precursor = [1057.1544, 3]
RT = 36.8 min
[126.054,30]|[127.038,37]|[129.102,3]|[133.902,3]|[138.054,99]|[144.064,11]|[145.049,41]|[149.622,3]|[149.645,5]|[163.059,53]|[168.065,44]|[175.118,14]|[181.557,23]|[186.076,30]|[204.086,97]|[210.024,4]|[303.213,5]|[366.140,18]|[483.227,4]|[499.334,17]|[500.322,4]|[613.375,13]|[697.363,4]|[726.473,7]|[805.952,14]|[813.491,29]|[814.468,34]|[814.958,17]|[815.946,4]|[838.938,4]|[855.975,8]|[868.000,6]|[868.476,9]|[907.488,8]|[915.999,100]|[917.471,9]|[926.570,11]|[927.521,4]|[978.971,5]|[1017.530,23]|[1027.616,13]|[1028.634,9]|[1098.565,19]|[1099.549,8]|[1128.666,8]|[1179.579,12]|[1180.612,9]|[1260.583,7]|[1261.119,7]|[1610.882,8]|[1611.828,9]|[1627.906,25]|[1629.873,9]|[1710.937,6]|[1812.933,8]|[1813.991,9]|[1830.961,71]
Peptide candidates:
1. LSQGN[Glycan:HexNAc2Hex7]TTLSINPVKR with an M+1 precursor - 0.90
Explained intensity: 60% | Bonds covered: 8 of 14 | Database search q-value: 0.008 | Protein: Cell adhesion molecule CEACAM1 (CEACAM1, P13688) | Location: 374-388 | Measured neutral mass: 3168.441 Da (M+1 peak)
Ion assignments: HexNAc fragment (138.054); HexNAc fragment (144.064); HexNAc-2H2O (168.065); y1 (175.118); HexNAc-H2O (186.076); HexNAc (204.086); y2 (303.213); HexHexNAc (366.140); y4 (499.334); y5 (613.375); y7 (813.491); Y1++ (915.999); y8 (926.570); Y2++ (1017.530); y9 (1027.616); Y3++ (1098.565); y10 (1128.666); Y4++ (1179.579); Y0 (1627.906); Y1 (1830.961)

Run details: Taxonomy: Homo sapiens. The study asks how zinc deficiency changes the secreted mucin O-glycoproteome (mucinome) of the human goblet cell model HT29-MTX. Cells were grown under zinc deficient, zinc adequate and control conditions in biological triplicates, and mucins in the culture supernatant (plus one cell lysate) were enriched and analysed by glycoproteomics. The digesting enzyme was trypsin. Instrument: Orbitrap Eclipse; fragmentation: HCD.